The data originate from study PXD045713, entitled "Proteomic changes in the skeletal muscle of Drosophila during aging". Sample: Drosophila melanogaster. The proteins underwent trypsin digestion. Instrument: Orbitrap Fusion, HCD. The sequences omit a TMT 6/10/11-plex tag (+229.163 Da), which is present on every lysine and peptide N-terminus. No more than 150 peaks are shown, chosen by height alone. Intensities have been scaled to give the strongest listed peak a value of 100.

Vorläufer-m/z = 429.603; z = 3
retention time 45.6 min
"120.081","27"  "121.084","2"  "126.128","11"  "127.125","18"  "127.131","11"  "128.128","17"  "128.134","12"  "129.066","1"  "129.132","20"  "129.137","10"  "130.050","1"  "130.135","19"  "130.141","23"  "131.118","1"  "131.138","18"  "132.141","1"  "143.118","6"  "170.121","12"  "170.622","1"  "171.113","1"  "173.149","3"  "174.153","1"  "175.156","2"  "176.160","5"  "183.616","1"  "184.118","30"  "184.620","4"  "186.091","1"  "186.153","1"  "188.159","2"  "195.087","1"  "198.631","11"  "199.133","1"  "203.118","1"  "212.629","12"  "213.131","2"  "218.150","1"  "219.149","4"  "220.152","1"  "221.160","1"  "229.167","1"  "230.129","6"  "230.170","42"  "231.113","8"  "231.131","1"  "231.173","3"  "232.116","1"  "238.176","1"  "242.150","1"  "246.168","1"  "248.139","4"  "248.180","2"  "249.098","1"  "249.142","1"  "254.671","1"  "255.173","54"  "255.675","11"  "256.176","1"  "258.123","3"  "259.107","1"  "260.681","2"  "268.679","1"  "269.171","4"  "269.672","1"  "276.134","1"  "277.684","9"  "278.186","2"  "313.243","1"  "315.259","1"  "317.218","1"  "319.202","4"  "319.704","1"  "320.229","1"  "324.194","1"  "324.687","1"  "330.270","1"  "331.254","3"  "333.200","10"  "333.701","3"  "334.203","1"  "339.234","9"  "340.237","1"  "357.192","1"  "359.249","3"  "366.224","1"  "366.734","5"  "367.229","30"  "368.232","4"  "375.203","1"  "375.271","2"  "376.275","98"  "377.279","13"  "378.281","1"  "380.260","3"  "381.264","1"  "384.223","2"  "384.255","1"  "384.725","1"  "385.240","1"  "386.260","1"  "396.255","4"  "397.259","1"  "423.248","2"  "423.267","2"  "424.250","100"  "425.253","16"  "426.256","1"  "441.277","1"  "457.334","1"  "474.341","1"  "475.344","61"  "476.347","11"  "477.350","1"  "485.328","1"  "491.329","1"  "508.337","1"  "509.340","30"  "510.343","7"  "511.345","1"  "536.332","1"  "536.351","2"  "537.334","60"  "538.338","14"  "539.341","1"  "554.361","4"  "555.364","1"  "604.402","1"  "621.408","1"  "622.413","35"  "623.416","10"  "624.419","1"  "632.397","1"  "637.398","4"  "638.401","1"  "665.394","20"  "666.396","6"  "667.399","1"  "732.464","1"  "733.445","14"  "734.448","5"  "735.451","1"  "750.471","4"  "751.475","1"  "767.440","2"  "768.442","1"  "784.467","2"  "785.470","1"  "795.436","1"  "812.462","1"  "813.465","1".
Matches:
1) HGIQFVK [very high]
PTMs: only the fixed ones; Calculated mass: 1285.7912 Da; Backbone bonds with an ion: 6 of 6; From protein: Hulk, isoform F (hlk, E1JGY6); Stretches of unproven order: none
Peak assignments: 120.081 (imm. F) | 121.084 (imm. F iso1) | 126.128 (reporter) | 127.125 (reporter) | 127.131 (reporter) | 128.128 (reporter) | 128.134 (reporter) | 129.132 (reporter) | 129.137 (reporter) | 130.135 (reporter) | 130.141 (reporter) | 131.138 (reporter) | 132.141 (reporter iso1) | 143.118 (internal GI-CO) | 171.113 (internal GI) | 184.118 (b1++) | 184.620 (b1++ iso1) | 212.629 (b2++) | 213.131 (b2++ iso1) | 230.170 (intact tag) | 231.173 (intact tag iso1) | 238.176 (y2++) | 242.150 (internal IQ) | 248.139 (internal QF-CO) | 249.142 (internal QF-CO iso1) | 269.171 (b3++) | 269.672 (b3++ iso1) | 276.134 (internal QF) | 324.194 (b4-H2O++) | 324.687 (b4-NH3++) | 333.200 (b4++) | 333.701 (b4++ iso1) | 334.203 (b4++ iso2) | 339.234 (a1) | 340.237 (a1 iso1) | 359.249 (y1-NH3) | 367.229 (b1) | 368.232 (b1 iso1) | 375.203 (internal QFV) | 376.275 (y1) | 377.279 (y1 iso1) | 378.281 (y1 iso2) | 396.255 (a2) | 397.259 (a2 iso1) | 424.250 (b2) | 425.253 (b2 iso1) | 426.256 (b2 iso2) | 457.334 (y2-H2O) | 475.344 (y2) | 476.347 (y2 iso1) | 477.350 (y2 iso2) | 509.340 (a3) | 510.343 (a3 iso1) | 511.345 (a3 iso2) | 537.334 (b3) | 538.338 (b3 iso1) | 539.341 (b3 iso2) | 604.402 (y3-H2O) | 622.413 (y3) | 623.416 (y3 iso1) | 624.419 (y3 iso2) | 637.398 (a4) | 638.401 (a4 iso1) | 665.394 (b4) | 666.396 (b4 iso1) | 667.399 (b4 iso2) | 732.464 (y4-H2O) | 733.445 (y4-NH3) | 734.448 (y4-NH3 iso1) | 735.451 (y4-NH3 iso2) | 750.471 (y4) | 751.475 (y4 iso1) | 784.467 (a5) | 785.470 (a5 iso1) | 795.436 (b5-NH3) | 812.462 (b5) | 813.465 (b5 iso1)